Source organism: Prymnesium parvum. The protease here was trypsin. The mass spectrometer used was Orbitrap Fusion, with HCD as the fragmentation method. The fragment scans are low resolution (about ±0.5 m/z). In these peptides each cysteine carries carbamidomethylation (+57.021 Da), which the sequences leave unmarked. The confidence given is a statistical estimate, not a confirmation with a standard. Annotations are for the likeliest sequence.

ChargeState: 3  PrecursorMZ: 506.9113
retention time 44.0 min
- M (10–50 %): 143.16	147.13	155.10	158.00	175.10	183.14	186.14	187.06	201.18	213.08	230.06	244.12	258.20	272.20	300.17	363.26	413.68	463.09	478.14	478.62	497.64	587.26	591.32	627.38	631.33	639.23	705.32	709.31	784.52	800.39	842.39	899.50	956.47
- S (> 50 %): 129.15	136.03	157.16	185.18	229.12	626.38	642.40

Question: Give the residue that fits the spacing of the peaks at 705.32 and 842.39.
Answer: The residue matching the gap of 137.07 is histidine (H), residue mass 137.06.

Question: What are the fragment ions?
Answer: y1 +R at 175.10; y3 +TS at 363.26; y4 +D at 478.14; y5 +L at 591.32; y6 +N at 705.32; y7 +H at 842.39; y8 +N at 956.47; y8^2 at 478.62; y11^2 +SAY at 639.23; b2 +AG at 129.15; y1-H2O at 157.16; y2-H2O at 244.12; y10-NH3^2 or y10-H2O^2 at 587.26; immonium Y at 136.03

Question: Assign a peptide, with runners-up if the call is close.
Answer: {"AGLSAYNHNLDTSR": 0.99}

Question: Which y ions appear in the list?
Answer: y1, y3, y4, y5, y6, y7, y8 and y11.

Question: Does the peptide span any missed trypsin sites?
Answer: None present.

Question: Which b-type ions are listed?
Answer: b2.